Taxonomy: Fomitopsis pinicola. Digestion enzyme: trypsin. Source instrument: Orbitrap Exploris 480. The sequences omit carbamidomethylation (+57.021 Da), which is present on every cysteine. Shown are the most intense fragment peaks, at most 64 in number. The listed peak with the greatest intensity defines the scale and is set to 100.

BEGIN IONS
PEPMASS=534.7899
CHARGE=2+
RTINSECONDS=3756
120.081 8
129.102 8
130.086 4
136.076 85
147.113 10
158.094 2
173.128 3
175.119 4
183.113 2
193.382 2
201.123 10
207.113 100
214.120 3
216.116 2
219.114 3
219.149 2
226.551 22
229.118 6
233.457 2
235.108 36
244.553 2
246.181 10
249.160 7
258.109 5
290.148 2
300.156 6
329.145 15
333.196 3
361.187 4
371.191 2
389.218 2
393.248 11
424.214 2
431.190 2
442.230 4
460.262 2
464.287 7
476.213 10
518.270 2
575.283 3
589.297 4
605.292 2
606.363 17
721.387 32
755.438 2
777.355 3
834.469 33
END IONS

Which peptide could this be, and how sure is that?
AYLDAAAFVK
Reliability: 99%

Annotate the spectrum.
mz,ion
120.081,imm(F)
129.102,y1-H2O
130.086,y1-NH3
136.076,imm(Y)
147.113,y1
201.123,int. LD-CO
207.113,a2
214.120,int. AAA
219.114,int. AF
229.118,int. LD
235.108,b2
246.181,y2
258.109,int. DAA
290.148,int. AAF
300.156,int. LDA
329.145,int. DAAA
361.187,int. AAAF
371.191,int. LDAA
389.218,int. AAFV
393.248,y3
464.287,y4
605.292,b6
606.363,y6
721.387,y7
834.469,y8

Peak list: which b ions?
b2 and b6.